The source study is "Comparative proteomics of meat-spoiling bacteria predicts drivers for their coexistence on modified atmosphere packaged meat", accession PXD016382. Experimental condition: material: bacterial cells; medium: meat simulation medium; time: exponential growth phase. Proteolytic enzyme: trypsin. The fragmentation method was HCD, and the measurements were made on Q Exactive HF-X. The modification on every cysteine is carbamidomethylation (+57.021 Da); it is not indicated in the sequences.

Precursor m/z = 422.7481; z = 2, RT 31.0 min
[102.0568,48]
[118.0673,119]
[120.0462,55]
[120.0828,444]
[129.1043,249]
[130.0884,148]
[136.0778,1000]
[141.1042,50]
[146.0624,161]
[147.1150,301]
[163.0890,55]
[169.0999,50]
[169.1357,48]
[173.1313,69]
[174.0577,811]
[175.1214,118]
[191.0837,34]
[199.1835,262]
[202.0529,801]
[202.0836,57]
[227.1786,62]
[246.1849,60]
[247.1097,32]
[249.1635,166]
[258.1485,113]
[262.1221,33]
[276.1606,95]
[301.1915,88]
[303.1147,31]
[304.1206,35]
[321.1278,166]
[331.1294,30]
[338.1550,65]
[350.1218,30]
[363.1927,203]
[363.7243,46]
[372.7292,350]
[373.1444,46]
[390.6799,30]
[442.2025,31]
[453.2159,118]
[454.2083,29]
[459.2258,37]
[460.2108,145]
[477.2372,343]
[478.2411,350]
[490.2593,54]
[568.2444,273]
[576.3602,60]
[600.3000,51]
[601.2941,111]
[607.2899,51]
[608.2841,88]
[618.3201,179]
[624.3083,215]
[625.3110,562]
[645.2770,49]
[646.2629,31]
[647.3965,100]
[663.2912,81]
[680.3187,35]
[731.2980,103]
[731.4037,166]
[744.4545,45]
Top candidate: ILQDEVK [probable, 90%]
Elemental formula: C37H65N9O13; Calculated mass: 843.4702 Da; Mass error: +13.6 ppm; Backbone bonds with an ion: 5 of 6; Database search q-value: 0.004; Precursor neutral mass: 843.482 Da
Assigned peaks:
[102.0568,48] immonium E
[118.0673,119] ?
[120.0462,55] ?
[120.0828,444] ?
[129.1043,249] y1-H2O
[130.0884,148] y1-NH3
[136.0778,1000] ?
[141.1042,50] ?
[146.0624,161] ?
[147.1150,301] y1
[163.0890,55] ?
[169.0999,50] ?
[169.1357,48] ?
[173.1313,69] ?
[174.0577,811] ?
[175.1214,118] ?
[191.0837,34] ?
[199.1835,262] a2
[202.0529,801] ?
[202.0836,57] ?
[227.1786,62] b2
[246.1849,60] y2
[247.1097,32] ?
[249.1635,166] ?
[258.1485,113] ?
[262.1221,33] ?
[276.1606,95] ?
[301.1915,88] ?
[303.1147,31] ?
[304.1206,35] ?
[321.1278,166] ?
[331.1294,30] ?
[338.1550,65] ?
[350.1218,30] ?
[363.1927,203] ?
[363.7243,46] ?
[372.7292,350] ?
[373.1444,46] ?
[390.6799,30] ?
[442.2025,31] ?
[453.2159,118] ?
[454.2083,29] ?
[459.2258,37] ?
[460.2108,145] ?
[477.2372,343] ?
[478.2411,350] ?
[490.2593,54] y4
[568.2444,273] ?
[576.3602,60] ?
[600.3000,51] ?
[601.2941,111] y5-NH3
[607.2899,51] ?
[608.2841,88] ?
[618.3201,179] y5
[624.3083,215] ?
[625.3110,562] ?
[645.2770,49] ?
[646.2629,31] ?
[647.3965,100] ?
[663.2912,81] ?
[680.3187,35] ?
[731.2980,103] ?
[731.4037,166] y6
[744.4545,45] ?